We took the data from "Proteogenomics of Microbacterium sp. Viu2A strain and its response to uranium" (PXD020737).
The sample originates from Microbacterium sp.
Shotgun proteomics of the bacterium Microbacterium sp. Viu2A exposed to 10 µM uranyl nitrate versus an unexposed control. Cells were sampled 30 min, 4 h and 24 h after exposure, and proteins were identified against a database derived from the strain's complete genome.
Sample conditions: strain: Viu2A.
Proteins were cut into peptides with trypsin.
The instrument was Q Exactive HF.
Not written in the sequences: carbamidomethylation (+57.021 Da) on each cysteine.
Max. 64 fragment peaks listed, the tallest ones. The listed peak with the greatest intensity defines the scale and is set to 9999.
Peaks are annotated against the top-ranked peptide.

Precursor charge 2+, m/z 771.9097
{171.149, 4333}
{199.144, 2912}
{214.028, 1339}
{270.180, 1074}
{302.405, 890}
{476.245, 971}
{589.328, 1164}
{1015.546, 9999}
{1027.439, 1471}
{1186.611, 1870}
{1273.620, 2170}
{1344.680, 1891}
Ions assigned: y4 = 476.245, y5 +I = 589.328, y9 = 1015.546, y11 +GN = 1186.611, y12 +S = 1273.620, y13 +A = 1344.680, b2 +VV = 199.144, b3 +A = 270.180, a2 = 171.149
Proposed peptide: VVASGNPSELITAER, 90%
Chemical formula: C65H111N19O24
Share of listed intensity explained: 88%
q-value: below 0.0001
Source protein: ABC transporter (MLI01_24840, A0A4Y4B9W0)
Order not fixed by the main ion series: G5-N6, P7-L10, T12-R15